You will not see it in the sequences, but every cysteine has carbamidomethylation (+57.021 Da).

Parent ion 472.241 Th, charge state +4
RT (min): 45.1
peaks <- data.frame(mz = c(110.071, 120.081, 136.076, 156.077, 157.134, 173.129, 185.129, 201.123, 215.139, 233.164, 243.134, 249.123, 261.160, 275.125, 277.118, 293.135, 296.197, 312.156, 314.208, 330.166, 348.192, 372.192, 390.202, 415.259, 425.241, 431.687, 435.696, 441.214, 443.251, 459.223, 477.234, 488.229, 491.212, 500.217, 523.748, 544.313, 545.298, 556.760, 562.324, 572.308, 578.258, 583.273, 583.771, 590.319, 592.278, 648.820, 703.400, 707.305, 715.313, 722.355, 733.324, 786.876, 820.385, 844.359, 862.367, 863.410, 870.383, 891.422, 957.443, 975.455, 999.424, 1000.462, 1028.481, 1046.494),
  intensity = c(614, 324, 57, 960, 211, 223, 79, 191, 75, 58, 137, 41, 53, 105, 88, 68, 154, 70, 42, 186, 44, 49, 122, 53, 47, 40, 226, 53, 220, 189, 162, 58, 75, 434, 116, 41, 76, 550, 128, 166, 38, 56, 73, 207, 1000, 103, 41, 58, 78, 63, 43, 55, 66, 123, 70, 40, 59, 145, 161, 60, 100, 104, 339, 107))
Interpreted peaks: 156.077 = y1, 293.135 = y2, 870.383 = y6, 435.696 = y6++, 999.424 = y7, 500.217 = y7++, 556.760 = y8++, 592.278 = y9++, 648.820 = y10++, 722.355 = y11++, 786.876 = y12++, 201.123 = b2, 314.208 = b3, 443.251 = b4, 590.319 = b5, 703.400 = b6, 275.125 = y2-H2O, 491.212 = y7-H2O++, 583.273 = y9-H2O++, 583.771 = y9-NH3++, 296.197 = b3-H2O, 425.241 = b4-H2O, 572.308 = b5-H2O, 173.129 = a2, 415.259 = a4, 562.324 = a5, 157.134 = int LA-CO, 185.129 = int LA, 215.139 = int LE-CO, 233.164 = int FL-CO, 243.134 = int LE, 249.123 = int EF-CO, 261.160 = int FL, 277.118 = int EF, 312.156 = int SLE-H2O, 330.166 = int SLE, 372.192 = int LEF-H2O, 390.202 = int LEF, 477.234 = int SLEF, 578.258 = int EYRE, 110.071 = imm H, 120.081 = imm F, 136.076 = imm Y
Best hit: LSLEFLAIEYREEHH
Reliability: 99%
Formula: C86H128N22O26; Monoisotopic mass: 1884.9370 Da; Cleavages seen: 10 of 14

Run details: Sample conditions: run type: standard. Fragmentation mode: HCD. No biological sample was used; the peptides were synthesised.